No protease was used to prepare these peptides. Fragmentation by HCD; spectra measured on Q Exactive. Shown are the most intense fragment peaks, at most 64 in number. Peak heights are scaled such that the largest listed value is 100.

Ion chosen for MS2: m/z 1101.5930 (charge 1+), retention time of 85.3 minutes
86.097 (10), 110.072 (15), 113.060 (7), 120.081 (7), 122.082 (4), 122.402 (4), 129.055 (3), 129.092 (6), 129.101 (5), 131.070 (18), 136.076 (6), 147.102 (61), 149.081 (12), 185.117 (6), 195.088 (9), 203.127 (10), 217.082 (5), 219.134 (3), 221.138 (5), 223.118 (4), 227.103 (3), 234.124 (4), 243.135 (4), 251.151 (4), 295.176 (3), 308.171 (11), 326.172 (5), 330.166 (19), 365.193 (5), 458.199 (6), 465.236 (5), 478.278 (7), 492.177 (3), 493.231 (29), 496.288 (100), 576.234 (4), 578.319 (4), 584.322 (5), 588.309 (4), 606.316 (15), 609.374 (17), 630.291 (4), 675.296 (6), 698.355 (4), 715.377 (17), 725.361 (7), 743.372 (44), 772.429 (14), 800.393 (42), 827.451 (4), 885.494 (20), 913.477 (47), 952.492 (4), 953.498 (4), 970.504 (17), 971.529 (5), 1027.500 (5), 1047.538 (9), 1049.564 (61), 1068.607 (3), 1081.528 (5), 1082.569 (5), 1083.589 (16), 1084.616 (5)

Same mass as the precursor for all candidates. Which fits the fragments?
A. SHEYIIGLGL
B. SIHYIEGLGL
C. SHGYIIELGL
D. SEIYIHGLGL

The answer is D. b and y ion matches: 5 for A, 4 for B, 3 for C and 11 for D.

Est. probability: 99%
Fragment annotation:
496.288	y5
609.374	y6
772.429	y7
217.082	b2
330.166	b3
493.231	b4
606.316	b5
743.372	b6
800.393	b7
913.477	b8
970.504	b9
588.309	b5-H2O
725.361	b6-H2O
952.492	b9-H2O
465.236	a4
578.319	a5
715.377	a6
1083.589	prec-H2O
195.088	int. HG
243.135	int. EI
251.151	int. IH
308.171	int. IHG
365.193	int. HGLG
86.097	imm(L/I)
110.072	imm(H)
136.076	imm(Y)
953.498	b9-H2O 13C